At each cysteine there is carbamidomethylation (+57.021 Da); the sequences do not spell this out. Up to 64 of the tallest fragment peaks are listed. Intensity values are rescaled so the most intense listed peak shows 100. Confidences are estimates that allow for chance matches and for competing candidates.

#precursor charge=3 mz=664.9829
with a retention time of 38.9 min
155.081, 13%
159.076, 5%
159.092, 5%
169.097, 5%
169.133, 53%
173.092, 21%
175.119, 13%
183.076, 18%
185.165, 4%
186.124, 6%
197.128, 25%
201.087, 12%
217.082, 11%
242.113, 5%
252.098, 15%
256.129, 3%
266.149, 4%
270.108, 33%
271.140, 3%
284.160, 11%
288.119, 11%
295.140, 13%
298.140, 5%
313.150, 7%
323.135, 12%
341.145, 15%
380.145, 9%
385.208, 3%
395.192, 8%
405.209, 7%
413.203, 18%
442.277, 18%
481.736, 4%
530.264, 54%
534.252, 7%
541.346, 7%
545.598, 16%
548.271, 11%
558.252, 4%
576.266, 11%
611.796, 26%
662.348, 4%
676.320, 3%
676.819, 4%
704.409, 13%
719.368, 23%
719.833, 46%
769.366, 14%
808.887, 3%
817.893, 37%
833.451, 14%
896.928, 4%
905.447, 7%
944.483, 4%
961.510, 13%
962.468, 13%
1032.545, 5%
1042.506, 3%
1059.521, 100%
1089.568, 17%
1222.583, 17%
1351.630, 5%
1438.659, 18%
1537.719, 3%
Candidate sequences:
1) EASAPVSEYPGWGKETER, confident, 99%
Modified residues: none; Monoisotopic mass: 1991.9225 Da; Precursor error: +2.2 ppm; Bonds covered: 15 of 17; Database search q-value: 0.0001; Stretches of unproven order: E1-A2, T16-E17
Peak identities: [(175.12, "y1"), (405.21, "y3"), (534.25, "y4"), (662.35, "y5"), (719.37, "y6"), (905.45, "y7"), (962.47, "y8"), (481.74, "y8++"), (1059.52, "y9"), (530.26, "y9++"), (1222.58, "y10"), (611.80, "y10++"), (1351.63, "y11"), (676.32, "y11++"), (1438.66, "y12"), (719.83, "y12++"), (1537.72, "y13"), (769.37, "y13++"), (817.89, "y14++"), (896.93, "y16++"), (201.09, "b2"), (288.12, "b3"), (808.89, "y14-H2O++"), (183.08, "b2-H2O"), (270.11, "b3-H2O"), (341.15, "b4-H2O"), (173.09, "a2"), (155.08, "int PG"), (159.08, "int AS"), (169.10, "int AP"), (169.13, "int PV-CO"), (186.12, "int GK"), (197.13, "int PV"), (217.08, "int SE"), (256.13, "int SAP"), (266.15, "int PVS-H2O"), (284.16, "int PVS"), (380.15, "int SEY"), (413.20, "int PVSE"), (576.27, "int PVSEY"), (159.09, "imm W"), (676.82, "y11++ isotope")]
Probably co-isolated: AAVGAQEYVPVAR (2+), giving y4 442.28, y5 541.35, y6 704.41, y7 833.45, y8 961.51, y9 1032.55, y10 1089.57

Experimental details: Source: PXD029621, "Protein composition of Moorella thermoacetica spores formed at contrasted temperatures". The sample is from Moorella thermoacetica ATCC 39073. Spores lysed by bead beating, proteins given a short SDS-PAGE migration and in-gel trypsin digestion; nanoLC C18 75-min gradient on a Q Exactive Plus, data-dependent HCD, label-free spectral counting. Sample conditions: strain: ATCC 39073; material: spores; treatment: sporulation at 55 °C; medium: meat liver agar; extract: total spore protein extract. Digestion was done with trypsin. Fragmentation by HCD; spectra measured on Exactive Plus.